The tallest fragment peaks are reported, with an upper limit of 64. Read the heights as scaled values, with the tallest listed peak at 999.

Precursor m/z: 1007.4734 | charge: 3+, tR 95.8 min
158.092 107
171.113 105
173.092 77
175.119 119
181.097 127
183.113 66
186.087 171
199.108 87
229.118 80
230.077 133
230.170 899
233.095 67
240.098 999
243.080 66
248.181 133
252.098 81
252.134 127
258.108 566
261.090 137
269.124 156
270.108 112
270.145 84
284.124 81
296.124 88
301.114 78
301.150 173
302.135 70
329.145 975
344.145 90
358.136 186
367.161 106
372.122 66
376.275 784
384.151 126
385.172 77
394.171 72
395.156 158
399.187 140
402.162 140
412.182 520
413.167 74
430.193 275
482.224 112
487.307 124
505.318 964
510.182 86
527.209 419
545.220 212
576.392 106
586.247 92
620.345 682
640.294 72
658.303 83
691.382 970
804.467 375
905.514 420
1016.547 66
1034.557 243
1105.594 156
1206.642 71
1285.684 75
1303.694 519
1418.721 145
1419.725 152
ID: (ac)-TNATDIGANDVEMEVDPTAETLADEK(tmt) (0.99)
Calculated mass: 3019.4019 Da
Intensity explained: 89%
Cleavages seen: 16 of 25
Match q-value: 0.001
Source protein: Probable 26S proteasome non-ATPase regulatory subunit 3 (Rpn3, P25161)
Location: 2-27
Organism: Drosophila melanogaster
Order not shown by the fragments: T1-N2, G7-V15
Assigned peaks:
158.092 107 int. NA-CO
171.113 105 int. IG
173.092 77 int. AT
175.119 119 n/a
181.097 127 int. PT-H2O
183.113 66 n/a
186.087 171 int. NA
199.108 87 int. PT
229.118 80 int. DI
230.077 133 int. ND
230.170 899 tag ion
233.095 67 int. EM-CO
240.098 999 b2-H2O
243.080 66 int. EM-H2O
248.181 133 n/a
252.098 81 n/a
252.134 127 int. PTA-H2O
258.108 566 b2
261.090 137 int. EM
269.124 156 n/a
270.108 112 n/a
270.145 84 int. PTA
284.124 81 int. TAE-H2O
296.124 88 n/a
301.114 78 int. AND
301.150 173 a3
302.135 70 int. TAE
329.145 975 b3
344.145 90 int. DVE
358.136 186 int. GAND
367.161 106 n/a
372.122 66 n/a
376.275 784 y1
384.151 126 n/a
385.172 77 int. DPTA
394.171 72 n/a
395.156 158 n/a
399.187 140 int. PTAE
402.162 140 int. NATD
412.182 520 b4-H2O
413.167 74 b4-NH3
430.193 275 b4
482.224 112 n/a
487.307 124 y2-H2O
505.318 964 y2
510.182 86 n/a
527.209 419 b5-H2O
545.220 212 b5
576.392 106 n/a
586.247 92 n/a
620.345 682 y3
640.294 72 b6-H2O
658.303 83 b6
691.382 970 y4
804.467 375 y5
905.514 420 y6
1016.547 66 y7-H2O
1034.557 243 y7
1105.594 156 y8
1206.642 71 y9
1285.684 75 y10-H2O
1303.694 519 y10
1418.721 145 y11
1419.725 152 y11 iso1

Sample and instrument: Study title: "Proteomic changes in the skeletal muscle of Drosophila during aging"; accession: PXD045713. Derived from Drosophila melanogaster. Sample details: run type: fraction series; strain: w1118; material: thorax (skeletal muscle), male; mixed conditions: age 1 week and 8 weeks; fraction: 15. The protease used was trypsin. Recorded with HCD fragmentation (instrument: Orbitrap Fusion).